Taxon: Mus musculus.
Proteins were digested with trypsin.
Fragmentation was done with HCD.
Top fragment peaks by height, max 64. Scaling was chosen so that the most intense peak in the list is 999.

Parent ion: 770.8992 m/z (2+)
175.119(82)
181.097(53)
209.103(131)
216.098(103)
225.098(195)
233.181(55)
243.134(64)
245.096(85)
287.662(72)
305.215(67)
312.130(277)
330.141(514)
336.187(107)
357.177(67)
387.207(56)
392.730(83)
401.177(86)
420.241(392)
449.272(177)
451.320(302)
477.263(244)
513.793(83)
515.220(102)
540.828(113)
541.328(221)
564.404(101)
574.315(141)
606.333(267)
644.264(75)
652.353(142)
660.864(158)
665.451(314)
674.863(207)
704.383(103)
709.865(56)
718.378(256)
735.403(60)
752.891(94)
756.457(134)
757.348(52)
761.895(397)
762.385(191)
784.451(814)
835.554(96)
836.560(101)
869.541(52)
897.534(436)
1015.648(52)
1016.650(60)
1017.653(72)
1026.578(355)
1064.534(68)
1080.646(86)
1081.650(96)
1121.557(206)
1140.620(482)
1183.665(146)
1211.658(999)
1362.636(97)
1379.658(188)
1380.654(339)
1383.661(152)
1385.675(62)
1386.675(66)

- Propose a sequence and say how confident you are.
  [+304.2071]-DGPPLLENAHSS [high]

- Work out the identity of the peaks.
  330.141 y3
401.177 y4
515.220 y5
644.264 y6
757.348 y7
1064.534 y10
1121.557 y11
420.241 b1
477.263 b2
574.315 b3
784.451 b5
897.534 b6
1026.578 b7
1140.620 b8
1211.658 b9
674.863 b10++
718.378 b11++
312.130 y3-H2O
709.865 b11-NH3++
449.272 a2
756.457 a5
869.541 a6
1183.665 a9
761.895 precursor-H2O++
762.385 precursor-NH3++
209.103 internal AH
225.098 internal HS
243.134 internal LE
357.177 internal LEN
305.215 cleaved tag

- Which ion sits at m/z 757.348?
  m/z 757.348 is assigned as y7, that is, the last 7 residues (LENAHSS), charge 1+.

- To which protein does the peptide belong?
  Son of sevenless homolog 1 (Sos1, Q62245), residues 1308 to 1319.